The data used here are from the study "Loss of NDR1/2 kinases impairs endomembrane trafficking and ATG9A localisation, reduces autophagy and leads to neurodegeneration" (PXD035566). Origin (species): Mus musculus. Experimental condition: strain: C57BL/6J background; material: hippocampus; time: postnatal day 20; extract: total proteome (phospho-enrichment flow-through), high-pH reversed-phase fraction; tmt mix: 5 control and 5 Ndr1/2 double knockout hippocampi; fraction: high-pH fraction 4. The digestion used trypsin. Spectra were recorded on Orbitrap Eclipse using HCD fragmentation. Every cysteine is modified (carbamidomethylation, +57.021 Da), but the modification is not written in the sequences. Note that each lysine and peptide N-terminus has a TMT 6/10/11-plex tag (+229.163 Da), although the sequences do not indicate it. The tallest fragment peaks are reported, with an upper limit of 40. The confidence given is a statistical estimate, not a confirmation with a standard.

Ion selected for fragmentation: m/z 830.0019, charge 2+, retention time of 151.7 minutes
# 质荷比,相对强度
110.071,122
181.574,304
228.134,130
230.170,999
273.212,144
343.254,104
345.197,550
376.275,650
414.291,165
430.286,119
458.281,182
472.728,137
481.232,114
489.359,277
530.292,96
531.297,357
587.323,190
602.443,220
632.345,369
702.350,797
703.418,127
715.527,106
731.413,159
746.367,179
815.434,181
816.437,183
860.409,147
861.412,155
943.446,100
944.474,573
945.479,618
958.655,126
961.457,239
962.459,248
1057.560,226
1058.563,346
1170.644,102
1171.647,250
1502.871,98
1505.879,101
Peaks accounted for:
376.275  y1 +K
489.359  y2 +I
602.443  y3 +L
715.527  y4 +I
345.197  b1 +D
458.281  b2 +L
587.323  b3 +E
702.350  b4 +D
815.434  b5 +L
944.474  b6 +Q(deam)
1057.560  b7 +I
1170.644  b8 +L
430.286  a2
230.170  intact tag
816.437  b5+i
945.479  b6+i
ID: DLEDLQ(deam)ILIK
Conf.: 99%
Calculated monoisotopic mass: 1657.9908 Da
Species: Mus musculus
Measured neutral mass: 1657.989 Da
Stretches of unproven order: none